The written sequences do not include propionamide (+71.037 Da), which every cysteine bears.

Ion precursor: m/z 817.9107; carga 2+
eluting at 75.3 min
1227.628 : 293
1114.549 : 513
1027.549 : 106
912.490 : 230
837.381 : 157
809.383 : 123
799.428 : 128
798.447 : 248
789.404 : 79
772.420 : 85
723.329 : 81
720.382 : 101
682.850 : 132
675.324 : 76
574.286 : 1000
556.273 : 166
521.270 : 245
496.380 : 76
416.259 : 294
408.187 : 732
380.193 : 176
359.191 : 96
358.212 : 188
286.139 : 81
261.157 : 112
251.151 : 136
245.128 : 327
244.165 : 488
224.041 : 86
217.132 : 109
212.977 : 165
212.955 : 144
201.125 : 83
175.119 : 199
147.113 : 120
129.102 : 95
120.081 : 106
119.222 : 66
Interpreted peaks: 175.119 y1, 416.259 y4, 798.447 y8, 912.490 y9, 1114.549 y11, 1227.628 y12, 682.850 y13(2+), 408.187 b3, 521.270 b4, 723.329 b6, 837.381 b7, 380.193 a3, 809.383 a7, 201.125 internal LS, 251.151 internal LH, 286.139 internal LGD
Top hit: [+27.9949]-ELHLSDNPLGDAGLR
Est. probability: 85%
Other candidates: -
Modified residues: formylation on the N-terminus
Bonds covered: 7 of 14
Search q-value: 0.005
Protein match: Ribonuclease inhibitor (RNH1, A0AAA9SSX1)
Residues: 186-200
Protein's organism: Bos taurus
Measured neutral mass: 1633.807 Da
Residues the ladder does not order: E1-L2, S5-D6, P8-D11, A12-L14

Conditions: The material is from Bos taurus. Conditions of this sample: strain: German Holstein; material: kidney cortex and medulla; medium: total mixed ration, 15% crude protein. The sample was digested using trypsin. Run on Q Exactive HF.